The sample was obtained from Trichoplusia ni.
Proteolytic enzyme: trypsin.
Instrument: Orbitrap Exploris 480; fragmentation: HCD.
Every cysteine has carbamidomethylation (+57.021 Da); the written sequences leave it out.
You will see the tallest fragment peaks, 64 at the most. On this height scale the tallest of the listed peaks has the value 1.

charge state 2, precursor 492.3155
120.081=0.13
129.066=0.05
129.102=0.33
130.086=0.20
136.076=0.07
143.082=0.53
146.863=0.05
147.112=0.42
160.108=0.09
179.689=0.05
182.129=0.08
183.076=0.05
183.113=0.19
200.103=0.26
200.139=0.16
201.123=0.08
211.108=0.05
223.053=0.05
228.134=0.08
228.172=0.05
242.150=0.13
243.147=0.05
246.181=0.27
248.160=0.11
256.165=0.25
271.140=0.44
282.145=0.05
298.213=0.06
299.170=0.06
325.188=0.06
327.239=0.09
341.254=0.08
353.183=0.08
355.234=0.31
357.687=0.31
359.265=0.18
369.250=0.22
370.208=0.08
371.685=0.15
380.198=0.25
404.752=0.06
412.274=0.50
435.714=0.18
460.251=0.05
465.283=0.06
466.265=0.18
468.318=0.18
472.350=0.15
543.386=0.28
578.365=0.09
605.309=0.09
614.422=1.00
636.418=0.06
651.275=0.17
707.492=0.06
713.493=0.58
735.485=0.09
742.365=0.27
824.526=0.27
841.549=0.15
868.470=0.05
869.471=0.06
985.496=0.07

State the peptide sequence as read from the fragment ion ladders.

The 2+ precursor at m/z 492.3155 corresponds to a neutral mass of 982.616 Da.

The y ions, taken from the C-terminus, build up from water plus a proton (19.018):
y1 147.112: +128.094 = K
y2 246.181: +99.069 = V
y3 359.265: +113.084 = L/I
y4 472.350: +113.085 = L/I
y5 543.386: +71.036 = A
y6 614.422: +71.036 = A
y7 713.493: +99.071 = V
y8 841.549: +128.056 = Q
MH+ exceeds the last y ion by 142.07, corresponding to a gap consistent with A + A

Reading from the N-terminal end, the b series starts at a proton (1.007):
b2 143.082: +142.075 = a gap consistent with A + A
b3 271.140: +128.058 = Q
b4 370.208: +99.068 = V

What the steps support is <142.075>QVAALLVK; they leave the rest open. Leu and Ile weigh the same, so both are written L.

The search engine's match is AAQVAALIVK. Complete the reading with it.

142.075 Da is AA, whose residues add up to 142.074.
Peptide mass: 982.618 Da (calculated).

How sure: very high, 99%
Annotated peaks:
  147.112 y1
  246.181 y2
  359.265 y3
  472.350 y4
  543.386 y5
  614.422 y6
  713.493 y7
  841.549 y8
  143.082 b2
  271.140 b3
  370.208 b4
  129.102 y1-H2O
  130.086 y1-NH3
  228.172 y2-H2O
  341.254 y3-H2O
  824.526 y8-NH3
  353.183 b4-NH3
  243.147 a3
  200.103 int(AQ)
  200.139 int(QV-CO)
  228.134 int(QV)
  242.150 int(VAA)
  256.165 int(AAL)
  298.213 int(ALI)
  299.170 int(AQV)
  355.234 int(VAAL)
  369.250 int(AALI)